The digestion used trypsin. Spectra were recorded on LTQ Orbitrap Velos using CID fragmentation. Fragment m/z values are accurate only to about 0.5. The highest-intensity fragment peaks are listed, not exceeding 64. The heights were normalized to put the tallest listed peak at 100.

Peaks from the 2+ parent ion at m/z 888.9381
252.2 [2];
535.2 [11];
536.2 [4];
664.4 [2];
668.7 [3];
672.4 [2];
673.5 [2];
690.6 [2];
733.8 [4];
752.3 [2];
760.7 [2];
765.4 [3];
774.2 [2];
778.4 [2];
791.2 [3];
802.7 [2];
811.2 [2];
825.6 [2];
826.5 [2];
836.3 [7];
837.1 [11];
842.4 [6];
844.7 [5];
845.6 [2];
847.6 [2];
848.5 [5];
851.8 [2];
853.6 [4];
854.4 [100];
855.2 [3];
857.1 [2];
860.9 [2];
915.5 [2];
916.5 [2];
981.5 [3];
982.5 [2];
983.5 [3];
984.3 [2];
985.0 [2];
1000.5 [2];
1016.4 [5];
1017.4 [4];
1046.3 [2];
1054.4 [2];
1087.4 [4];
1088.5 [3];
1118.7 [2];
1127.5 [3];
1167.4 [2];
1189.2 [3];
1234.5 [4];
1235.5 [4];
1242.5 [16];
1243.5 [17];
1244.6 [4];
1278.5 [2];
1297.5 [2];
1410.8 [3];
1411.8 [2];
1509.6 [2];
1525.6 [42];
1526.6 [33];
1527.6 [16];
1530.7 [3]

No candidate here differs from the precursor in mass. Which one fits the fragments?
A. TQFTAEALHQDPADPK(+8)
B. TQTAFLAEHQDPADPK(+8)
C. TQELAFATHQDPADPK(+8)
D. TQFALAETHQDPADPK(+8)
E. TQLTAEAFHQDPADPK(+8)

Option C, TQELAFATHQDPADPK(+8). Match counts for b and y ions: 9 for A, 10 for B, 13 for C, 10 for D and 9 for E.

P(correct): 99%
Labelled peaks:
* 252.2 = y2
* 535.2 = y5
* 536.2 = y5 iso1
* 778.4 = y7
* 915.5 = y8
* 916.5 = y8 iso1
* 981.5 = b9-18
* 1016.4 = y9
* 1017.4 = y9 iso1
* 1087.4 = y10
* 1088.5 = y10 iso1
* 1127.5 = b10
* 1234.5 = y11
* 1235.5 = y11 iso1
* 1242.5 = b11
* 1525.6 = b14
* 1526.6 = b14 iso1
* 1530.7 = y14-17